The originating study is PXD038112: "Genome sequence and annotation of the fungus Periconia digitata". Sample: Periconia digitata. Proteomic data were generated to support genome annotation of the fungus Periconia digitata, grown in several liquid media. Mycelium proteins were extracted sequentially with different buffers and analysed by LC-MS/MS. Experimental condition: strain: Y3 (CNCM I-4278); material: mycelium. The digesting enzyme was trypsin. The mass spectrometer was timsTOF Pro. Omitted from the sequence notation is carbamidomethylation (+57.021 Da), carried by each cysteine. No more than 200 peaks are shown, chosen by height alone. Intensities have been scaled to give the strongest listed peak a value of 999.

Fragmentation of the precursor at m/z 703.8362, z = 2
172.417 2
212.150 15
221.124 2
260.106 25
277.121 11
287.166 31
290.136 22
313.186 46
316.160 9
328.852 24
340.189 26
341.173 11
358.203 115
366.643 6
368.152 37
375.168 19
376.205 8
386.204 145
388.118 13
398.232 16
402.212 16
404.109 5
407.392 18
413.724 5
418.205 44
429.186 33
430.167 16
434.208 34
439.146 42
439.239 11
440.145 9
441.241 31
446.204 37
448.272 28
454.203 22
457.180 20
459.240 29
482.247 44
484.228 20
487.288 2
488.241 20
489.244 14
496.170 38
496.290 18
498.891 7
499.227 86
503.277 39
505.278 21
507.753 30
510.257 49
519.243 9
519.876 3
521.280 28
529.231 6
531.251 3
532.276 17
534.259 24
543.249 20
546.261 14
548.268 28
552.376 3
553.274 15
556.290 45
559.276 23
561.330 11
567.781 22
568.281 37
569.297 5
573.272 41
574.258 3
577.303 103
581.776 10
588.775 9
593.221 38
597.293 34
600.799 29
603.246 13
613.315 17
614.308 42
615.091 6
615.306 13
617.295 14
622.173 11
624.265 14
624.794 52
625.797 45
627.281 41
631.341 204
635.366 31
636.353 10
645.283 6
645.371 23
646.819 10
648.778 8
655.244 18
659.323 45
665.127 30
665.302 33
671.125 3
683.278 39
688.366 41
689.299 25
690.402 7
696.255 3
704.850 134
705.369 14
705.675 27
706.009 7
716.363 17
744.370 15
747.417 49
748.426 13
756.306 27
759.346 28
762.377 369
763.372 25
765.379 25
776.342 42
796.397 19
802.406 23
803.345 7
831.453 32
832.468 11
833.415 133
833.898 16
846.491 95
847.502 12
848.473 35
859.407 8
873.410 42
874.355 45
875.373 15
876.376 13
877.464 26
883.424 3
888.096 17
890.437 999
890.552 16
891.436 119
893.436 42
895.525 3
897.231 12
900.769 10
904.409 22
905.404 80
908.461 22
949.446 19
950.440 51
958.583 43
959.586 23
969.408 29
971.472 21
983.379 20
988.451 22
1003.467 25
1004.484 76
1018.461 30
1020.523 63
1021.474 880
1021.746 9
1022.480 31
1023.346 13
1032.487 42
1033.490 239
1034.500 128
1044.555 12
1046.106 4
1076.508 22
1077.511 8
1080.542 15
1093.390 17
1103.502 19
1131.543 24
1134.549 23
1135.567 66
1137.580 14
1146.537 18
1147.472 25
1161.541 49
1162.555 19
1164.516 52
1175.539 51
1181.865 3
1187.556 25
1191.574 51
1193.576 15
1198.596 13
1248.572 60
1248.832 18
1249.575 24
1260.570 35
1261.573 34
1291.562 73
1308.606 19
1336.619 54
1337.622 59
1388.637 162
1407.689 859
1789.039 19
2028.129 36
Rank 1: ASGGLMGAMQGGEIK (0.99)
Chemical formula: C57H99N17O20S2
Precursor mass error: -8.2 ppm
Bonds covered: 12 of 14
Taxon: Periconia digitata
Precursor neutral mass: 1405.658 Da
Residues whose order the peaks leave open: A1-S2
Peak annotations: 260.106 internal MQ; 386.204 b5; 499.227 b6-H2O; 503.277 y5; 559.276 y11-NH3^2; 567.781 y11^2; 574.258 b7; 614.308 y6-NH3; 615.306 y6-NH3 M+1; 624.794 y13^2; 627.281 b8-H2O; 631.341 y6; 659.323 y14-H2O^2; 744.370 y7-H2O; 762.377 y7; 776.342 b9; 833.415 y8; 873.410 y9-NH3; 890.437 y9; 891.436 y9 M+1; 904.409 b10; 1003.467 y10-H2O; 1018.461 b12; 1021.474 y10; 1022.480 y10 M+1; 1134.549 y11; 1147.472 b13; 1191.574 y12; 1260.570 b14; 1261.573 b14 M+1